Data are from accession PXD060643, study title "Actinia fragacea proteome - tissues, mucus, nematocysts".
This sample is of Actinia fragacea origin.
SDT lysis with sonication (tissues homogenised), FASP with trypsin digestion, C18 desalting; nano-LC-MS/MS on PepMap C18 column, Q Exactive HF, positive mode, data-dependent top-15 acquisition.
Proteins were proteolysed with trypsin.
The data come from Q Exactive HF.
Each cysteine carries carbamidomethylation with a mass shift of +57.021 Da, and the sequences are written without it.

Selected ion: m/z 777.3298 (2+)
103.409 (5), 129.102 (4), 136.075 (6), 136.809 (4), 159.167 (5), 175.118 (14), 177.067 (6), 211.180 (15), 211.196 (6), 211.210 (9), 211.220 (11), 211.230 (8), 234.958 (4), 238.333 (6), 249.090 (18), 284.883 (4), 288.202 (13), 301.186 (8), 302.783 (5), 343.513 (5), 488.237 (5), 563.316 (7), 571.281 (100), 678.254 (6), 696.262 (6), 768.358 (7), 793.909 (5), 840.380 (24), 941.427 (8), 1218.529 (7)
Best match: M(+15.99)TSGGYTPGDPPSDR 0.90
Modified residues: oxidation on M1 | Elemental formula: C63H96N18O26S | Precursor mass error: -0.9 ppm | Explained intensity: 55% | Bonds covered: 6 of 14 | Source protein: Uncharacterized protein LOC116307851 (LOC116307851, A0A6P8J899) | Precursor neutral mass: 1552.645 Da | Residues whose order the peaks leave open: M1-T2, G4-Y6, P8-D10, P11-D14
Peak assignments:
m/z 175.118: y1
m/z 571.281: y5
m/z 840.380: y8
m/z 941.427: y9
m/z 1218.529: y12
m/z 249.090: b2
m/z 696.262: b7-H2O
m/z 136.075: Imm-Y